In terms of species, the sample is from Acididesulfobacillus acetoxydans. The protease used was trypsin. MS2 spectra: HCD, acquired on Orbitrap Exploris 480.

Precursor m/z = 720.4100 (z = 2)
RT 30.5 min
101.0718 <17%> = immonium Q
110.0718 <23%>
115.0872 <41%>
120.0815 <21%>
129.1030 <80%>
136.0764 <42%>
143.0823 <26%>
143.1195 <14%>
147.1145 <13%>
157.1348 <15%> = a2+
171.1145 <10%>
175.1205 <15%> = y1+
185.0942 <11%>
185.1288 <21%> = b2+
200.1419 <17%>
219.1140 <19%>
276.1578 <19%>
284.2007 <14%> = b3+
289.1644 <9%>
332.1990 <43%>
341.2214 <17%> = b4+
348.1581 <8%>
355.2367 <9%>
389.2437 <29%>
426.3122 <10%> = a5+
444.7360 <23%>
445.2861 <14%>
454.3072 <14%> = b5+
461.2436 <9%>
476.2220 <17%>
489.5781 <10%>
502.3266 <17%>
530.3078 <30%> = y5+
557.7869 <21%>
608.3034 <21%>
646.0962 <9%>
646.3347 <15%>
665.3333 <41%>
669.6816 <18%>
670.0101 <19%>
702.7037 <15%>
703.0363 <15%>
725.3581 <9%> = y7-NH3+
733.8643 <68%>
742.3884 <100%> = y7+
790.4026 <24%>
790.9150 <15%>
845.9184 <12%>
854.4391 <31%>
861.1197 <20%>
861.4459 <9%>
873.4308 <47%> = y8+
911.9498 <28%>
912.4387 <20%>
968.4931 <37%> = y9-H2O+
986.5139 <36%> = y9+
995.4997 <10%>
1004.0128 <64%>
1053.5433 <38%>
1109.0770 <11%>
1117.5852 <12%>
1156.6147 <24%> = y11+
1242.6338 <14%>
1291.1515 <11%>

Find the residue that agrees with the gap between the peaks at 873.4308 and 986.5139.
The two peaks differ by 113.0831; this matches leucine or isoleucine (L/I), residue mass 113.0841.

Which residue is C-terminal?
R, that is, arginine.

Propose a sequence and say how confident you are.
1. IAVGLLMPDAGQVR | 0.99

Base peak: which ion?
m/z 742.3884 is y7+: the last 7 residues (PDAGQVR), charge 1+.

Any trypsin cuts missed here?
Missed sites: 0.